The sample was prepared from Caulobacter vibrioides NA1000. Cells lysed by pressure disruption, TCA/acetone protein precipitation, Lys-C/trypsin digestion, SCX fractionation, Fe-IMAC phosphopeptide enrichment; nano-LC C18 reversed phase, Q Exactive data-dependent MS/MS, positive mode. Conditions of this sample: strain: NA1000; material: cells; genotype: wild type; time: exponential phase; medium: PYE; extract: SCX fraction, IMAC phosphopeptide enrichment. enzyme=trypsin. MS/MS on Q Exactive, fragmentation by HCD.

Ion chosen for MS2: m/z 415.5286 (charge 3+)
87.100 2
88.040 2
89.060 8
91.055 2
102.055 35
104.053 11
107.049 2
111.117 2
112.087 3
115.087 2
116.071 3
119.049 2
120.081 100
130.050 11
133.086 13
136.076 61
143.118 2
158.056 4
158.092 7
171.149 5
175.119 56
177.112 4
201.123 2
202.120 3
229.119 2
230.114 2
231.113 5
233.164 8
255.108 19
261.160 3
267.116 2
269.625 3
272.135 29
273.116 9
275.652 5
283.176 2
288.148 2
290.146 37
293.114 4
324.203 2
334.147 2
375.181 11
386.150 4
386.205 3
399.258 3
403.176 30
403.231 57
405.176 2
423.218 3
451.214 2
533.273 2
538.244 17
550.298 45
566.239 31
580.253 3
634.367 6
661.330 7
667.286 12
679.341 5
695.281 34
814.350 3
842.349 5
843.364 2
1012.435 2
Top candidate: DRMYEFLDR, 0.99
Modifications: none | Calculated monoisotopic mass: 1243.5656 Da | Explained intensity: 87% | Source protein: Large ribosomal subunit protein uL5 (rplE, B8H4E6) | Location: 100-108 | Species: Caulobacter vibrioides
Peak labels:
87.100 2 ?
88.040 2 a1+
89.060 8 ?
91.055 2 ?
102.055 35 imm E
104.053 11 imm M
107.049 2 ?
111.117 2 ?
112.087 3 imm R-NH3
115.087 2 ?
116.071 3 ?
119.049 2 ?
120.081 100 imm F
130.050 11 ?
133.086 13 ?
136.076 61 imm Y
143.118 2 ?
158.056 4 ?
158.092 7 y1-NH3+
171.149 5 ?
175.119 56 y1+
177.112 4 ?
201.123 2 LD-CO internal
202.120 3 y3++
229.119 2 LD internal
230.114 2 ?
231.113 5 ?
233.164 8 FL-CO internal
255.108 19 b2-NH3+
261.160 3 FL internal
267.116 2 ?
269.625 3 ?
272.135 29 b2+
273.116 9 y2-NH3+
275.652 5 y4++
283.176 2 ?
288.148 2 RM internal
290.146 37 y2+
293.114 4 YE internal
324.203 2 ?
334.147 2 ?
375.181 11 a3+
386.150 4 b3-NH3+
386.205 3 y3-NH3+
399.258 3 ?
403.176 30 b3+
403.231 57 y3+
405.176 2 ?
423.218 3 ?
451.214 2 RMY internal
533.273 2 y4-NH3+
538.244 17 a4+
550.298 45 y4+
566.239 31 b4+
580.253 3 RMYE internal
634.367 6 ?
661.330 7 y5-H2O+
667.286 12 a5+
679.341 5 y5+
695.281 34 b5+
814.350 3 a6+
842.349 5 b6+
843.364 2 ?
1012.435 2 ?